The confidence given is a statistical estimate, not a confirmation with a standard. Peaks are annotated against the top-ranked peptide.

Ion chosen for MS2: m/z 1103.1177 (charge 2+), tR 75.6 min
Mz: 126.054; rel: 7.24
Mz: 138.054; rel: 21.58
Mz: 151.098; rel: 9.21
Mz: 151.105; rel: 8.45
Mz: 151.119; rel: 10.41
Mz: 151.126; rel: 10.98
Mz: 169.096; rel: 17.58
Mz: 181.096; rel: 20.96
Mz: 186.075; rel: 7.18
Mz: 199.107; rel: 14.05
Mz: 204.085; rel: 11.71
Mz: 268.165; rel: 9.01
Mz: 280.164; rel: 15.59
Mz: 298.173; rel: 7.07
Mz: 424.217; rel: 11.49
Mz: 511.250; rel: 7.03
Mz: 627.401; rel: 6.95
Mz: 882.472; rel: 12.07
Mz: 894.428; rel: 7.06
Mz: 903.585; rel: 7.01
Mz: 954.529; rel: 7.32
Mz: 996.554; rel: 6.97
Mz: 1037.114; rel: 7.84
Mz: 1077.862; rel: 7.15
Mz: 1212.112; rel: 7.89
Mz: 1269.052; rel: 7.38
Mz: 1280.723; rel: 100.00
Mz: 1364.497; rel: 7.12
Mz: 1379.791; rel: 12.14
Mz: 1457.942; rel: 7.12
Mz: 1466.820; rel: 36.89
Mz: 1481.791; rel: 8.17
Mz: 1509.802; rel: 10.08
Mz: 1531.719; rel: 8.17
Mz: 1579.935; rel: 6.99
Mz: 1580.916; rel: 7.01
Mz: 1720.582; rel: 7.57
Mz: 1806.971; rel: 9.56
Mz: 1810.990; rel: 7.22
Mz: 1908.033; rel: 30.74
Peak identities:
ion	m/z
y13	1280.723
y14	1379.791
y15	1466.820
y16	1579.935
y19	1810.990
y20	1908.033
y20++	954.529
b2	199.107
b3	298.173
b19	1806.971
b2-H2O	181.096
b3-H2O	280.164
internal PA	169.096
internal VPA	268.165
Best hit: PTVPGSSISVPTAARTQGVPAVL (confidence 90%)
Mods: none | Formula: C97H165N27O31 | Calculated monoisotopic mass: 2204.2165 Da | Bond coverage: 8 of 22 | From protein: Host cell factor 1 (HCFC1, P51610) | Organism: Homo sapiens | Order not fixed by the main ion series: P1-T2, G5-S7, P11-V19, P20-L23

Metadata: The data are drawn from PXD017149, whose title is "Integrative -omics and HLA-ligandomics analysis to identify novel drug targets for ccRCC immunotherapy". This one is from Homo sapiens. Conditions of this sample: material: tumor tissue; clinical group: clear cell renal cell carcinoma; extract: HLA class II peptides (Tü39 and L243 immunoprecipitation). Digestion enzyme: none used. MS instrument: LTQ Orbitrap | fragmentation: HCD.